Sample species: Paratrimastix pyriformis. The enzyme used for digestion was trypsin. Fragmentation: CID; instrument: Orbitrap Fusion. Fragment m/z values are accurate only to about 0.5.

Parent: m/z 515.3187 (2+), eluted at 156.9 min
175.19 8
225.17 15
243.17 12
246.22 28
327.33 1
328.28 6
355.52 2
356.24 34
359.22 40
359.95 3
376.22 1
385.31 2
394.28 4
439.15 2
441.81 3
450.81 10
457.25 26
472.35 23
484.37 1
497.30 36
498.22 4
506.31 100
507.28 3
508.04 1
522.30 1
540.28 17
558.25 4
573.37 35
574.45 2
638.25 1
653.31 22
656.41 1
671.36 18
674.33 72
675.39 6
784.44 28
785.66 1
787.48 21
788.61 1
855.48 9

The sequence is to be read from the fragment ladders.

Precursor at m/z 515.3187 and 2+, hence neutral mass 1028.623 Da.

We read the y series from the C-terminus, starting from water plus a proton (19.018):
y1 175.19: +156.17 = R
y2 246.22: +71.03 = A
y3 359.22: +113.00 = L/I
y4 472.35: +113.13 = L/I
y5 573.37: +101.02 = T
y6 674.33: +100.96 = T
y7 787.48: +113.15 = L/I
The whole peptide (MH+) lies 242.15 above the last y ion, matching maybe E + L/I, or N + Q; order not shown

b ladder, starting at 1.007 for a proton, read from the N-terminus:
b2 243.17: +242.16 = maybe E + L/I, or N + Q; order not shown
b3 356.24: +113.07 = L/I
b4 457.25: +101.01 = T
b5 558.25: +101.00 = T
b6 671.36: +113.11 = L/I
b7 784.44: +113.08 = L/I
b8 855.48: +71.04 = A
What remains between the final b ion and the whole peptide (MH+, less water)? 156.14 = R

The steps fix <242.16>LTTLLAR, where a mass stands for residues that they leave open. L = Leu or Ile.

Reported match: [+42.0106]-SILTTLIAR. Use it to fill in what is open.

[+42.0106]-SI accounts for the 242.16 gap (calc. 242.127).
The peptide's calculated mass is 1028.623 Da.

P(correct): 99%
Peak labels: {"y_1": 175.19, "b_2-H2O": 225.17, "b_2": 243.17, "y_2": 246.22, "a_3": 328.28, "b_3": 356.24, "y_3": 359.22, "y_7++": 394.28, "y_8-H2O++": 441.81, "y_8++": 450.81, "b_4": 457.25, "y_4": 472.35, "precursor-H2O++": 506.31, "b_5-H2O": 540.28, "b_5": 558.25, "y_5": 573.37, "y_5 13C": 574.45, "b_6-H2O": 653.31, "y_6-H2O": 656.41, "b_6": 671.36, "y_6": 674.33, "y_6 13C": 675.39, "b_7": 784.44, "y_7": 787.48, "y_7 13C": 788.61, "b_8": 855.48}